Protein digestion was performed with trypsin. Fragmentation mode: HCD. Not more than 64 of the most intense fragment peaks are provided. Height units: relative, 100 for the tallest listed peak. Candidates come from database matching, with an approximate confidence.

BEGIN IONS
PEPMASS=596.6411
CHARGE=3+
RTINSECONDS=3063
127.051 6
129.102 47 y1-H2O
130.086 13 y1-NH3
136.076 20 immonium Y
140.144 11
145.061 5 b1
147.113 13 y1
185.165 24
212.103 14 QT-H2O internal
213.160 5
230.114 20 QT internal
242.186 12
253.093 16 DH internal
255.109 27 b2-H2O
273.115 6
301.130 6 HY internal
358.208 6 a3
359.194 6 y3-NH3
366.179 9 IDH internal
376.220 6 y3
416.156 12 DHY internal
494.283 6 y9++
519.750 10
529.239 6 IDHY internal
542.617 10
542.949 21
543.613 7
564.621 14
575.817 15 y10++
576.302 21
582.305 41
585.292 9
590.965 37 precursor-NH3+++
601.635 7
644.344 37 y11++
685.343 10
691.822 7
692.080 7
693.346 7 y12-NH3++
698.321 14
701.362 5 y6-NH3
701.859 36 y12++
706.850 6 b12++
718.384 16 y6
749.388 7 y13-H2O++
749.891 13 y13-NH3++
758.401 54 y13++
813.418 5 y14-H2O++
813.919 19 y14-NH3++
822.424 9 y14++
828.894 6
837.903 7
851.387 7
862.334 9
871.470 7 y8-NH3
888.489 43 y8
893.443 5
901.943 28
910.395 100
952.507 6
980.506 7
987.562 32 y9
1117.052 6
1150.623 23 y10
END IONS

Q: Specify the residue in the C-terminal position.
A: It is lysine (K).

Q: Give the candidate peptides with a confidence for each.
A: [Carbamyl]-TQIDHYVGIARDQTK
Chance of being right: 99%
Next best: none

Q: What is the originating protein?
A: Reticulon-3 (RTN3, O95197), residues 999 to 1013.

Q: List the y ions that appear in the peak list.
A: y1, y3, y6, y8, y9, y10, y11, y12, y13 and y14.

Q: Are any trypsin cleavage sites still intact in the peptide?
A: The chain stayed uncut after R11, which makes 1.

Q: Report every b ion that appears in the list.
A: b1 and b12.